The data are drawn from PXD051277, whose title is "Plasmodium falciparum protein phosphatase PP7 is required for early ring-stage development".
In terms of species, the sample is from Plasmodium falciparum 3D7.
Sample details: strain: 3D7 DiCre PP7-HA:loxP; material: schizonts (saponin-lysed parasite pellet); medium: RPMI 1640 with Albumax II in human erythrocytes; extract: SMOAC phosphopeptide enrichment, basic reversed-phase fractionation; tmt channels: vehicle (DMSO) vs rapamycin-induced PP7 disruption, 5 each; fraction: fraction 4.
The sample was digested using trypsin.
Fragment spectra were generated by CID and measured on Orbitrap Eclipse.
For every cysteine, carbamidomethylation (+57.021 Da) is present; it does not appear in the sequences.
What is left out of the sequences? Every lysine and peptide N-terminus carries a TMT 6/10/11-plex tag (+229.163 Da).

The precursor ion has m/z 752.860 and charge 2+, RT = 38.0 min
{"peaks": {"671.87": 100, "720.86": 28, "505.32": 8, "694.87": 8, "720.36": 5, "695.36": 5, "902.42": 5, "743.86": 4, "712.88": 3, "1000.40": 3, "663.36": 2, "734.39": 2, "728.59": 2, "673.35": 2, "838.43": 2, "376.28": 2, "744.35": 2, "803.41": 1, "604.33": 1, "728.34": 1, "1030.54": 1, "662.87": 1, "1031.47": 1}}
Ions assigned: 376.28: y1 +K; 505.32: y2 +E; 734.39: y4 +ND; 604.33: b3 +M(+15.99)NL; 1000.40: b6 +S(+79.97)ND; 803.41: y5-H3PO4; 1030.54: y7-H3PO4; 673.35: b4-H3PO4; 902.42: b6-H3PO4; 1031.47: b7-H3PO4; 720.86: precursor-CH4SO 2+; 743.86: precursor-H2O 2+; 744.35: precursor-NH3 2+
Putative peptide: M(+15.99)NLS(+79.97)NDEK
Estimated confidence: 99%
PTMs: oxidation on M1 and phosphorylation on S4; Elemental formula: C53[13C]8H104N13[15N]2O24PS; Share of listed intensity explained: 32%; Bond coverage: 4 of 7; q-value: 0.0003; Taxon: Plasmodium falciparum; Precursor neutral mass: 1503.705 Da; Stretches of unproven order: M1-L3, N5-D6